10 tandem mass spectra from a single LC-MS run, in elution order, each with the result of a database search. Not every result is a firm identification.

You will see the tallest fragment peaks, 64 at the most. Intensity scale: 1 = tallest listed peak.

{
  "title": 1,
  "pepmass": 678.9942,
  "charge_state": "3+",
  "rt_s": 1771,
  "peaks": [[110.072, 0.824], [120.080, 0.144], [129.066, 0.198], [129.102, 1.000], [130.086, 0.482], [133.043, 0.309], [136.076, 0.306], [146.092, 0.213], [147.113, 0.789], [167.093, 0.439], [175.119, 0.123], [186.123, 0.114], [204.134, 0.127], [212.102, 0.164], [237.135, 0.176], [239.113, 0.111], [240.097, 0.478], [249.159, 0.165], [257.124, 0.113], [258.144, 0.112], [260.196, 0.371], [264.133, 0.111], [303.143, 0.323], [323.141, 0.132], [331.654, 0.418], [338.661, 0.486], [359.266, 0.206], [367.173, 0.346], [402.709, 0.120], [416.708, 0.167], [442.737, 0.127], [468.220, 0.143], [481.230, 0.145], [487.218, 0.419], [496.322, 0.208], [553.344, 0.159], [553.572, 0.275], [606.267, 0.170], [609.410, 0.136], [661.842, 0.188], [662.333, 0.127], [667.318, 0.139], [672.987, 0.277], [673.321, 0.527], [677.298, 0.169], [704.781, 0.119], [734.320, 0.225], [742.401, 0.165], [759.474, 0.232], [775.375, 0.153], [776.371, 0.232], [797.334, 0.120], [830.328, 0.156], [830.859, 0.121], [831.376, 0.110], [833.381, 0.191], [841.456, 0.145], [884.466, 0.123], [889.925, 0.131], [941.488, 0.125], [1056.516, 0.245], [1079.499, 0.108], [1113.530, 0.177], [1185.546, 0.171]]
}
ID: QQTQH[Carbamidomethyl]AVEGDC[Carbamidomethyl]DIHVLK
Reliability: 40%
Other possibilities: QQTQHAVEGD[Carbamidomethyl]C[Carbamidomethyl]DIHVLK [25%]; QQTQHAVE[Carbamidomethyl]GDC[Carbamidomethyl]DIHVLK [5%]
Annotated peaks under the best match:
110.07  imm H
129.10  y1-18
130.09  y1-17
133.04  imm C(cam)
147.11  y1
237.14  internal HV
239.11  b2-18
240.10  b2-17
257.12  b2
260.20  y2
331.65  b5-18(2+)
359.27  y3
367.17  b6-18(2+)
416.71  b7-18(2+)
442.74  y7(2+)
468.22  b4-18
481.23  b8-18(2+)
496.32  y4
609.41  y5
672.99  precursor-18(3+)
673.32  precursor-17(3+)
704.78  b12-18(2+)
734.32  b6-17
775.38  y13(2+)
833.38  b7-17
884.47  y7
889.93  y15(2+)
1056.52  y9
1185.55  y10

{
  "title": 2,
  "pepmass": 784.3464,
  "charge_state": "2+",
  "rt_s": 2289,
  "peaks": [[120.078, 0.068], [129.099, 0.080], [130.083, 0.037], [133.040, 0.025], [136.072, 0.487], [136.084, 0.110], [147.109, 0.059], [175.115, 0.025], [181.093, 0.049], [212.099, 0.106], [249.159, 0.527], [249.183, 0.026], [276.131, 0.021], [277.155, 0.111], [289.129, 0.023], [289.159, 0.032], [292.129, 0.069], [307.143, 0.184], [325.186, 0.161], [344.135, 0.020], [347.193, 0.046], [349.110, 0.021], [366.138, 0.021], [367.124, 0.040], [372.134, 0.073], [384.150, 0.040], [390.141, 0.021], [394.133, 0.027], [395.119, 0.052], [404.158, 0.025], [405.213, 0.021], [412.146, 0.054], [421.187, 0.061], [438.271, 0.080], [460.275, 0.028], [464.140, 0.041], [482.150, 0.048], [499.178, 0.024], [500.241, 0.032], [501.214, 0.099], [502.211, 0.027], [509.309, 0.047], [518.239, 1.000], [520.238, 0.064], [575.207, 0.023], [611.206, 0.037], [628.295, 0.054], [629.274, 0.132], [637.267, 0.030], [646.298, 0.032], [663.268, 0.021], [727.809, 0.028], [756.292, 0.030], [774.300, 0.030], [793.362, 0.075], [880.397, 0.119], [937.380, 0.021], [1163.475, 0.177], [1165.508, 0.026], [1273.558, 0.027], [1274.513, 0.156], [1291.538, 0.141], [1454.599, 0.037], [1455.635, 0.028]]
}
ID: IYQN[Ammonia-loss]GESFQPNC[Carbamidomethyl]K
Reliability: 70%
Annotated peaks:
249.16  a2
277.16  b2
292.13  internal YQ
307.14  y2
372.13  internal PNC[Carbamidomethyl]
404.16  y3-17
405.21  b3
412.15  internal QN[Ammonia-loss]GE
421.19  y3
501.21  y4-17
518.24  y4
629.27  y5-17
637.27  y11-18(2+)
646.30  y5
727.81  y12(2+)
793.36  y6
880.40  y7
1163.48  y10
1274.51  y11-17
1291.54  y11
1454.60  y12

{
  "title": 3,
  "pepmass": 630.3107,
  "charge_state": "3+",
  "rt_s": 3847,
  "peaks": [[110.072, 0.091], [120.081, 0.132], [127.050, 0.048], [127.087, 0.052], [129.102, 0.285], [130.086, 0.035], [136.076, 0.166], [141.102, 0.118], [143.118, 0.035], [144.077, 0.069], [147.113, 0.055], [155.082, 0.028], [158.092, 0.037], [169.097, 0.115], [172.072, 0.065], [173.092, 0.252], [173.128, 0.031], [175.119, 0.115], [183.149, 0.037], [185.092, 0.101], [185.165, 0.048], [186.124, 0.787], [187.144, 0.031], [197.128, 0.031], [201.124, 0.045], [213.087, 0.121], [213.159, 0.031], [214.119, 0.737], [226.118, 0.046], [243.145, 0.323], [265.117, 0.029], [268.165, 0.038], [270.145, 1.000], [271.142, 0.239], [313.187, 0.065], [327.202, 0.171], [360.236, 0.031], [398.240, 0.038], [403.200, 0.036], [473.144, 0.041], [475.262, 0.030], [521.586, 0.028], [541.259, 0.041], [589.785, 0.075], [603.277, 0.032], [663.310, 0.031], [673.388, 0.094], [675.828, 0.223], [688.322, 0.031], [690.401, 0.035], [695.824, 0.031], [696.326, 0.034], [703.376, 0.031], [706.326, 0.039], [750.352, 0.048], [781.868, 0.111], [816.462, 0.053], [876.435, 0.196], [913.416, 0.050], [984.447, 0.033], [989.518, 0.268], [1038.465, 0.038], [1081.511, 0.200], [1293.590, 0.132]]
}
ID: NVIPDPSKYC[Carbamidomethyl]GPYKPPG
Reliability: 80%
Annotated peaks:
136.08  imm Y
155.08  y2-18
173.09  y2
185.09  internal PS
185.17  internal VI-28
186.12  a2
213.09  internal PD
213.16  internal VI
214.12  b2
270.15  y3
313.19  internal PSK
327.20  b3
398.24  y4
675.83  y12(2+)
781.87  y14(2+)
1038.47  y9

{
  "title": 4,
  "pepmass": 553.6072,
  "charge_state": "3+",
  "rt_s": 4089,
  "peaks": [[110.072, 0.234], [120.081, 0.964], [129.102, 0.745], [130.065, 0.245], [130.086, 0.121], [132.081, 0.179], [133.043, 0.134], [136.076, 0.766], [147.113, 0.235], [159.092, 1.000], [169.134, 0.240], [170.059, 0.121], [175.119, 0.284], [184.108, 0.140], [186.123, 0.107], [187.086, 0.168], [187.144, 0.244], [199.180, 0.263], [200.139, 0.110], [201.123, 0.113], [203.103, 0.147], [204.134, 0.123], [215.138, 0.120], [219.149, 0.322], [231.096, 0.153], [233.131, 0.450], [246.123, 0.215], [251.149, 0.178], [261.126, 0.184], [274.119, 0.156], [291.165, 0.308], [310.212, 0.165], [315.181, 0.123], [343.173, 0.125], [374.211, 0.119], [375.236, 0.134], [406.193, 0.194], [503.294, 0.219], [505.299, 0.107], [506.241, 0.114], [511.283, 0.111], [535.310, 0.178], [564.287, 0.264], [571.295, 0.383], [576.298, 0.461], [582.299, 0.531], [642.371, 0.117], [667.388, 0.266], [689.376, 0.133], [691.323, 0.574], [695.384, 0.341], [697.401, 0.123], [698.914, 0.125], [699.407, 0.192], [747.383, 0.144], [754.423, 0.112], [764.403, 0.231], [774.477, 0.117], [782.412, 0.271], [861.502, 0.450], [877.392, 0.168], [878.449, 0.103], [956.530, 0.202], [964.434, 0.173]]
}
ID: [Delta:H(2)C(2)]-NRPTSISWDGLDSGK
Reliability: 75%
Annotated peaks:
129.10  y1-18
130.09  y1-17
147.11  y1
159.09  imm W
186.12  y2-18
204.13  y2
291.17  y3
406.19  y4
564.29  b5-18
576.30  y6
582.30  b5
667.39  a6
691.32  y7
695.38  b6
754.42  a7
764.40  b7-18
782.41  b7
964.43  y9

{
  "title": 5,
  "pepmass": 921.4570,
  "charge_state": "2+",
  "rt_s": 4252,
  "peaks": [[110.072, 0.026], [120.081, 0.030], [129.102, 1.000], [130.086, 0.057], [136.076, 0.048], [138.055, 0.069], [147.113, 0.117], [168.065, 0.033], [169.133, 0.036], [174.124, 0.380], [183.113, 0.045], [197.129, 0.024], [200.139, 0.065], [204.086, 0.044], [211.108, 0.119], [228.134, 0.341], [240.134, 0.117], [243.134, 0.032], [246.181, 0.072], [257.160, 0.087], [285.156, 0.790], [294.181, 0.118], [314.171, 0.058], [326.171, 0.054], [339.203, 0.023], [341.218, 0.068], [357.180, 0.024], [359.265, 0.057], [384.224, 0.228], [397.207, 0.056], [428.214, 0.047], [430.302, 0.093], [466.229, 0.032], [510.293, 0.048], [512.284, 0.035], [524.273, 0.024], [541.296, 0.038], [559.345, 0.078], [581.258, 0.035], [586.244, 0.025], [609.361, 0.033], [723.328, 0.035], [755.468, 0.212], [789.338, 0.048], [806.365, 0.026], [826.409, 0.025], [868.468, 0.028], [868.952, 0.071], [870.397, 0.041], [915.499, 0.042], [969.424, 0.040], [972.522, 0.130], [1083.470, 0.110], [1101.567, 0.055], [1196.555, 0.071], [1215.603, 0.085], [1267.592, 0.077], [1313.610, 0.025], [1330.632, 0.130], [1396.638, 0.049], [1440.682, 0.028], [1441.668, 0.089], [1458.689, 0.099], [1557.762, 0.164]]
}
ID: [Carbamidomethyl]-VQVQDNEGC[Carbamidomethyl]PVEALVK
Reliability: 70%
Annotated peaks:
129.10  a1
130.09  y1-17
147.11  y1
169.13  internal PV-28
197.13  internal PV
200.14  internal QV-28
228.13  internal QV
246.18  y2
257.16  a2
285.16  b2
314.17  internal EAL
326.17  internal PVE
359.27  y3
384.22  b3
397.21  internal PVEA
430.30  y4
510.29  internal PVEAL
512.28  b4
559.35  y5
609.36  internal PVEALV
755.47  y7
870.40  b7
915.50  y8
972.52  y9
1101.57  y10
1215.60  y11
1313.61  y12-17
1330.63  y12
1440.68  y13-18
1441.67  y13-17
1458.69  y13
1557.76  y14

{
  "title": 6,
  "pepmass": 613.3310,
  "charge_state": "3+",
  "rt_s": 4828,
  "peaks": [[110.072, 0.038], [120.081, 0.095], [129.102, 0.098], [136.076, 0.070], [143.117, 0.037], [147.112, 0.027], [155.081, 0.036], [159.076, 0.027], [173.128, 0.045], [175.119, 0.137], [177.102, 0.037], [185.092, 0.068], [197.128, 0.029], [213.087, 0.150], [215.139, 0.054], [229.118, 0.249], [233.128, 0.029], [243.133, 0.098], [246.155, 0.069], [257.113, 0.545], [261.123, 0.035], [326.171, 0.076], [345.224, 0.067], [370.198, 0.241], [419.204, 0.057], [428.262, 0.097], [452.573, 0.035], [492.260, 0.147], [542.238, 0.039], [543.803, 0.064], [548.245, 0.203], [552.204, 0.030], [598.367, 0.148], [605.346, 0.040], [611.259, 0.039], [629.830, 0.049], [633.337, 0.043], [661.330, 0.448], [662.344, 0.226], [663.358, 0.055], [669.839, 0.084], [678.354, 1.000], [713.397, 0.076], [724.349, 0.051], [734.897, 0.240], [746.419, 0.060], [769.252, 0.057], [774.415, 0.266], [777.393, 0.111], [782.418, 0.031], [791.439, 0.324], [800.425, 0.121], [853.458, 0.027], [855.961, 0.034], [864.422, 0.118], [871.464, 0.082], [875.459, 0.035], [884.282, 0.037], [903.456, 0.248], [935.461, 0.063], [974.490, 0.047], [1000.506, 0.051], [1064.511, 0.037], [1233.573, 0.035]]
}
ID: [Delta:H(2)C(2)]-TELLPGDRDNLAIQTR
Reliability: 80%
Annotated peaks:
155.08  internal PG
175.12  y1
215.14  internal EL-28
229.12  a2
243.13  internal EL
257.11  b2
370.20  b3
543.80  y9(2+)
629.83  y11(2+)
669.84  y12-17(2+)
678.35  y12(2+)
734.90  y13(2+)
791.44  y14(2+)
855.96  y15(2+)

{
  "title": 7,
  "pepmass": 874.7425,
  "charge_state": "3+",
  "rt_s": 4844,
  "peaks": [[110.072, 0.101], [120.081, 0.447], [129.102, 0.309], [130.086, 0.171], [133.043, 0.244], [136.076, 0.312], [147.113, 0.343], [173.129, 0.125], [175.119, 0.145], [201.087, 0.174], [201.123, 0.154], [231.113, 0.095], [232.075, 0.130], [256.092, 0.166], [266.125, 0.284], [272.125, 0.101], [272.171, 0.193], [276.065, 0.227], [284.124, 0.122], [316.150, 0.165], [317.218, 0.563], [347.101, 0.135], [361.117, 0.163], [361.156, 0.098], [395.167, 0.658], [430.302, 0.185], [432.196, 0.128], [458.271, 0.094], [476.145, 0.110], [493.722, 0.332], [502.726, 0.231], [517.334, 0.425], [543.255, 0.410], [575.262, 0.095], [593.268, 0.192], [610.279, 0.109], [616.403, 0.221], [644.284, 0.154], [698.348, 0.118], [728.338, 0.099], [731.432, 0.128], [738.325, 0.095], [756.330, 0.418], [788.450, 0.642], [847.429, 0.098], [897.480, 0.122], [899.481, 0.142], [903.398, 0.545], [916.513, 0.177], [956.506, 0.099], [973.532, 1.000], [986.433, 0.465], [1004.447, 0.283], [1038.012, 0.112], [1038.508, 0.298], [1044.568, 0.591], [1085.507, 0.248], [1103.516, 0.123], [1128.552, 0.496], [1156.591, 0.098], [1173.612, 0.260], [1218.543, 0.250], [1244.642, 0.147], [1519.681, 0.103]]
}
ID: [Carbamidomethyl]-AHEPTYFTVDC[Carbamidomethyl]AEAGQGDVSIGIK
Reliability: 55%
Other possibilities: AH[Carbamidomethyl]EPTYFTVDC[Carbamidomethyl]AEAGQGDVSIGIK [20%]
Annotated peaks under the best match:
110.07  imm H
120.08  imm F
129.10  y1-18
130.09  y1-17
133.04  imm C(cam)
136.08  imm Y
147.11  y1
173.13  internal TV-28
201.09  internal AE
201.12  internal TV
232.08  internal C[Carbamidomethyl]A
266.13  b2
272.13  internal AEA
276.07  internal DC[Carbamidomethyl]
316.15  internal TVD
317.22  y3
347.10  internal DC[Carbamidomethyl]A
361.12  internal C[Carbamidomethyl]AE
395.17  b3
430.30  y4
476.15  internal DC[Carbamidomethyl]AE
493.72  b8-18(2+)
502.73  b8(2+)
517.33  y5
543.26  b9-18(2+)
575.26  b5-18
593.27  b5
616.40  y6
728.34  a6
731.43  y7
738.33  b6-18
756.33  b6
788.45  y8
899.48  y9-17
903.40  b7
916.51  y9
956.51  y10-17
973.53  y10
986.43  b8-18
1004.45  b8
1044.57  y11
1085.51  b9-18
1103.52  b9
1156.59  y12-17
1173.61  y12
1218.54  b10
1244.64  y13

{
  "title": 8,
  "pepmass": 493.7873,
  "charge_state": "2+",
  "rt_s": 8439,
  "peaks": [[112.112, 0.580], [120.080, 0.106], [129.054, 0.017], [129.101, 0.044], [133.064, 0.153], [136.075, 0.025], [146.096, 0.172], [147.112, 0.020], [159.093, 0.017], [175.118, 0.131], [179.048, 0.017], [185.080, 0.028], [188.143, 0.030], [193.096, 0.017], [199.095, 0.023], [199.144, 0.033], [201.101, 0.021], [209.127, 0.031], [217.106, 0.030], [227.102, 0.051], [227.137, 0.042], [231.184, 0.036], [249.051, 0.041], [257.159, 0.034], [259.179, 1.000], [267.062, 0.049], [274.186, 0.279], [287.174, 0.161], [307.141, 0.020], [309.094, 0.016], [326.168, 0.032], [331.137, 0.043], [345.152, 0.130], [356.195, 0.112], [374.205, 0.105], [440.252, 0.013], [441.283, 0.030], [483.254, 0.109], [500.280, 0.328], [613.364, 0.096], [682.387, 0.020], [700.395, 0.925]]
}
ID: [Delta:H(2)C(2)]-FLSLPEVR
Reliability: 80%
Annotated peaks:
120.08  imm F
146.10  a1
175.12  y1
227.10  internal PE
257.16  y2-17
259.18  a2
274.19  y2
287.17  b2
326.17  internal PEV
356.20  b3-18
374.21  b3
483.25  y4-17
500.28  y4
613.36  y5
682.39  y6-18
700.40  y6

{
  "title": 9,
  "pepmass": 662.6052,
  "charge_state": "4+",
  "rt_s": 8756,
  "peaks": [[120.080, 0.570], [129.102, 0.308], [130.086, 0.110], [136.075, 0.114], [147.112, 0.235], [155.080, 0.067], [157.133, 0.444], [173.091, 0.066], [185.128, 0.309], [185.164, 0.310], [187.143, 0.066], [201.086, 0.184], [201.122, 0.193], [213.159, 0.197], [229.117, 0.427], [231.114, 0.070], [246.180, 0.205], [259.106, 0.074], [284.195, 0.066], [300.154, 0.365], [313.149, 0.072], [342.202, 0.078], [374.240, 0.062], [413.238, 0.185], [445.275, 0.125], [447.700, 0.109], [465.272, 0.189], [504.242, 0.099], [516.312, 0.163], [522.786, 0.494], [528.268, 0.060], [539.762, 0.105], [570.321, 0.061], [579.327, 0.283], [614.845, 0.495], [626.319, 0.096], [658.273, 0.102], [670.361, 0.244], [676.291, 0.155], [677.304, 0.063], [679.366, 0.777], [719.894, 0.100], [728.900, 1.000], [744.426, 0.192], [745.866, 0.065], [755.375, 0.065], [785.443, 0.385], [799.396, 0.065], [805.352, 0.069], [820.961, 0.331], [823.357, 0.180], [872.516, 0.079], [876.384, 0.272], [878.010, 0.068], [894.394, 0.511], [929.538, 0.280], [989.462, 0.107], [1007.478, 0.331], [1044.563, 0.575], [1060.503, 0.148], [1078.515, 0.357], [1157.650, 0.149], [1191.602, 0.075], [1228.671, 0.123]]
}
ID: GPGTSFEFALAIVEALN[Deamidated]GKEVAAQVK
Reliability: 95%
Other possibilities: PGGTSFEFALAIVEALN[Deamidated]GKEVAAQVK [5%]
Calculated monoisotopic mass: 2646.3905 Da
Matched intensity: 91%
Annotated peaks under the best match:
120.08  imm F
129.10  y1-18
130.09  y1-17
147.11  y1
155.08  b2
157.13  internal AL-28
173.09  internal EA-28
185.13  internal AL
185.16  internal IV-28
201.09  internal EA
201.12  internal VE-28
213.16  internal IV
229.12  internal VE
246.18  y2
284.20  internal AIV
300.15  internal VEA
313.15  b4
342.20  internal IVE
374.24  y3
413.24  internal AIVE
445.28  y4
465.27  y9(2+)
516.31  y5
522.79  y10(2+)
570.32  y11-18(2+)
579.33  y11(2+)
614.85  y12(2+)
658.27  b7-18
670.36  y13-18(2+)
676.29  b7
679.37  y13(2+)
719.89  y14-18(2+)
728.90  y14(2+)
744.43  y7
785.44  y15(2+)
805.35  b8-18
820.96  y16(2+)
823.36  b8
872.52  y8
876.38  b9-18
894.39  b9
929.54  y9
989.46  b10-18
1007.48  b10
1044.56  y10
1060.50  b11-18
1078.52  b11
1157.65  y11
1191.60  b12

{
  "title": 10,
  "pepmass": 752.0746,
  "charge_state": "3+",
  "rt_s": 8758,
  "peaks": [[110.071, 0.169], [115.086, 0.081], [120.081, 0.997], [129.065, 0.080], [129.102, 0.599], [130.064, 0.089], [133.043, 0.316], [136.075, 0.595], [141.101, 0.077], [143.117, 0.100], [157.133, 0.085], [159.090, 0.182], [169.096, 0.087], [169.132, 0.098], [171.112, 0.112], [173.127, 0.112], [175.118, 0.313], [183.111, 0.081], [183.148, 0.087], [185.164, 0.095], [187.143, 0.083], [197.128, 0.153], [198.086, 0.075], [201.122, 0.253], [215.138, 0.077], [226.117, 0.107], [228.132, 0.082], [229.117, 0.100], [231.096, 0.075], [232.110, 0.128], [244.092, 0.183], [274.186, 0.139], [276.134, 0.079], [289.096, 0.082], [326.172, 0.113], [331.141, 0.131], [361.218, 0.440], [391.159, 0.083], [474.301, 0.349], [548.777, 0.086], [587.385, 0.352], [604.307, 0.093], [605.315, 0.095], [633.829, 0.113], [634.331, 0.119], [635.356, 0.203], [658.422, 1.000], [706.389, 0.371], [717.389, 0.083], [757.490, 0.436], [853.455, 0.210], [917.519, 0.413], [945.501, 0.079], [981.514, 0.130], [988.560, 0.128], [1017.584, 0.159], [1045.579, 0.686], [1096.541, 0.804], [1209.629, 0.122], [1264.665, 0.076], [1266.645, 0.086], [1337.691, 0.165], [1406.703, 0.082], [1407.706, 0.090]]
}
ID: no confident match

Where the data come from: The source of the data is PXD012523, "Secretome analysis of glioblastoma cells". Sample species: Homo sapiens. Recorded for this sample: strain: LN308 glioblastoma cell line; material: conditioned medium (secretome); medium: serum-free DMEM; extract: ethanol-precipitated proteins, tryptic digest. Cleaved with trypsin. Data were collected with HCD fragmentation on Q Exactive.